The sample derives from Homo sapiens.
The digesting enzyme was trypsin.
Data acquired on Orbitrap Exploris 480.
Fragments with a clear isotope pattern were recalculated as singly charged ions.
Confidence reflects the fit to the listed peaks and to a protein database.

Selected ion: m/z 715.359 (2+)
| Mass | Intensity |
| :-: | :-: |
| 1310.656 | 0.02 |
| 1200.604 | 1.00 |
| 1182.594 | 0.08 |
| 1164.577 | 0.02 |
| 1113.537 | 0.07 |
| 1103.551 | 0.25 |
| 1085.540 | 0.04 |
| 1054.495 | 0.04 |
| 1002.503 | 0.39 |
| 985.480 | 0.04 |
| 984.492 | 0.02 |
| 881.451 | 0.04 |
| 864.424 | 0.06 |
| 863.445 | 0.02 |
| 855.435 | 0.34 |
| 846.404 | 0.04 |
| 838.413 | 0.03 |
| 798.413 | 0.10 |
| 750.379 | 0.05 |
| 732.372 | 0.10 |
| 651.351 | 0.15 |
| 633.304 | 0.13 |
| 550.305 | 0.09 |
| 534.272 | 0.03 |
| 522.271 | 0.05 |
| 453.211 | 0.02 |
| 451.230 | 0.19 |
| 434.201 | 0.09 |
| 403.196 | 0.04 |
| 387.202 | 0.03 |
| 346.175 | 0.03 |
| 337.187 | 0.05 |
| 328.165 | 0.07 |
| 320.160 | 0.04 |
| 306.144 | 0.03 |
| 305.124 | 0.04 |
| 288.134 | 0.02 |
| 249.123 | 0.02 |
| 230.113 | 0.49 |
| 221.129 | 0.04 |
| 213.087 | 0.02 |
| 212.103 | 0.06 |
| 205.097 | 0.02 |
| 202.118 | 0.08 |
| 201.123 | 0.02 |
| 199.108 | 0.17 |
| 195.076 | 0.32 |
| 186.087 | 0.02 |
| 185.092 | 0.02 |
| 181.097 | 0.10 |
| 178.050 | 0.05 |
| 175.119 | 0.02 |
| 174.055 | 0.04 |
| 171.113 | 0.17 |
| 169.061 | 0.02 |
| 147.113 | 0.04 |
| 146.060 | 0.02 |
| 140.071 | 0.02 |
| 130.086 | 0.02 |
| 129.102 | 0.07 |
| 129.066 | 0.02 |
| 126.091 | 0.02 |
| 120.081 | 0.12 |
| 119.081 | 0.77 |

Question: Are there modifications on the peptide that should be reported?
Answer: Yes, it has oxidation to kynurenine on W11.

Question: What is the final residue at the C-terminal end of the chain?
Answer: Lysine, i.e. K.

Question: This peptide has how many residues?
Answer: Its length is 12 residues.

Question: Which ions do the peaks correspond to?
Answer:
- 120.08: immonium F
- 129.10: y1-H2O
- 130.09: y1-NH3
- 147.11: y1
- 171.11: internal PT-CO
- 181.10: internal PT-H2O
- 199.11: internal PT
- 201.12: internal TV
- 202.12: a2
- 205.10: internal FG
- 212.10: b2-H2O
- 213.09: b2-NH3
- 221.13: internal TF-CO
- 230.11: b2
- 249.12: internal TF
- 288.13: internal TFG-H2O
- 305.12: internal NW[+3.9949]
- 306.14: internal TFG
- 320.16: y2-NH3
- 328.17: internal PTF-H2O
- 337.19: y2
- 346.18: internal PTF
- 403.20: internal PTFG
- 434.20: y3-NH3
- 451.23: y3
- 453.21: internal TFGF
- 651.35: y5
- 798.41: y6
- 838.41: y7-NH3
- 855.44: y7
- 984.49: y8-H2O
- 985.48: y8-NH3
- 1002.50: y8
- 1085.54: y9-H2O
- 1103.55: y9
- 1182.59: y10-H2O
- 1200.60: y10
- 1310.66: y11-H2O

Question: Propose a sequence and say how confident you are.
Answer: {"TQPTFGFTVNW[+3.9949]K": "90%"}

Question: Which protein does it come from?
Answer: Avidin (AVD, P02701, Gallus gallus), residues 84 to 95.

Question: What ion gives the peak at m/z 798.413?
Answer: m/z 798.413 corresponds to y6, i.e. the last 6 residues (FTVNWK), charge 1+.